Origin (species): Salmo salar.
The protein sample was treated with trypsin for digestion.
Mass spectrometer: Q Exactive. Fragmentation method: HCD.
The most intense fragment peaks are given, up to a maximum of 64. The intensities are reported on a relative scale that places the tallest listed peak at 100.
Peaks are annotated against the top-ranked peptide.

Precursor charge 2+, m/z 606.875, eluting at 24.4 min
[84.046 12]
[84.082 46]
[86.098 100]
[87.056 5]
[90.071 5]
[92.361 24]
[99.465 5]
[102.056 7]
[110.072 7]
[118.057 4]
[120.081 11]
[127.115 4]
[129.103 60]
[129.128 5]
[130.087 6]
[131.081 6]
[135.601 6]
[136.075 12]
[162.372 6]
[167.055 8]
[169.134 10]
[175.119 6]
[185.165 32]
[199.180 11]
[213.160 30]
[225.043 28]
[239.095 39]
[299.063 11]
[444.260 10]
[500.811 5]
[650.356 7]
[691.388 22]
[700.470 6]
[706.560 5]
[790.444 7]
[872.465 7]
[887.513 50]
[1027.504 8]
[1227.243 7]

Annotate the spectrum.
175.119 = y1 +R; 691.388 = y5; 887.513 = y7 +PV; 444.260 = y7^2; 213.160 = b2 +VL; 185.165 = a2; 84.046 = imm(Q-NH3); 84.082 = imm(K-NH3); 86.098 = imm(L/I); 136.075 = imm(Y)

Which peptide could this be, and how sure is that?
VLIPVKQYPR
Reliability: 95%

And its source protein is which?
KH domain-containing, RNA-binding, signal transduction-associated protein 1 (LOC106581236, A0A1S3NTY1), residues 87 to 96; the same sequence is also encoded elsewhere (other genes: 3).

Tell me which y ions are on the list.
y1, y5 and y7.

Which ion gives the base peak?
Assignment for m/z 86.098: imm(L/I), i.e. the immonium ion of leucine or isoleucine.